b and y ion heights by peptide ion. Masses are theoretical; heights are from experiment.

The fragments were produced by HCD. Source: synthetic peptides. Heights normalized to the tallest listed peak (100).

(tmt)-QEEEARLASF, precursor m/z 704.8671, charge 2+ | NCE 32
166.086 : 14 "y1"
253.118 : 24 "y2"
324.155 : 3 "y3"
358.229 : 32 "b1"
437.239 : 2 "y4"
486.751 : 51 "b6++"
487.271 : 37 "b2"
543.293 : 9 "b7++"
578.812 : 24 "b8++"
593.341 : 6 "y5"
616.314 : 38 "b3"
622.328 : 42 "b9++"
664.378 : 91 "y6"
745.357 : 100 "b4"
793.420 : 23 "y7"
816.394 : 18 "b5"
922.463 : 30 "y8"
1051.505 : 39 "y9"

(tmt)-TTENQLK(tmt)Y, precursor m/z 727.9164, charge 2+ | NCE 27
331.218 : 18 "b1"
432.266 : 5 "b2"
539.339 : 29 "y2"
561.308 : 23 "b3"
637.379 : 100 "b7++"
652.423 : 19 "y3"
675.351 : 16 "b4"
780.482 : 11 "y4"
803.410 : 28 "b5"
894.525 : 23 "y5"
916.494 : 26 "b6"
1023.567 : 14 "y6"
1124.615 : 37 "y7"

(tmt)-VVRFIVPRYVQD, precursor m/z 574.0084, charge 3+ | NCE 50
134.045 : 24 "y1"
262.103 : 7 "y2"
292.708 : 61 "b3++"
329.239 : 100 "b1"
366.242 : 22 "b4++"
422.784 : 38 "b5++"
428.307 : 51 "b2"
472.318 : 41 "b6++"
520.845 : 14 "b7++"
584.408 : 5 "b3"
680.336 : 4 "y5"
731.477 : 5 "b4"
777.389 : 22 "y6"
844.561 : 7 "b5"
876.457 : 7 "y7"
943.629 : 7 "b6"
989.541 : 9 "y8"
1136.610 : 6 "y9"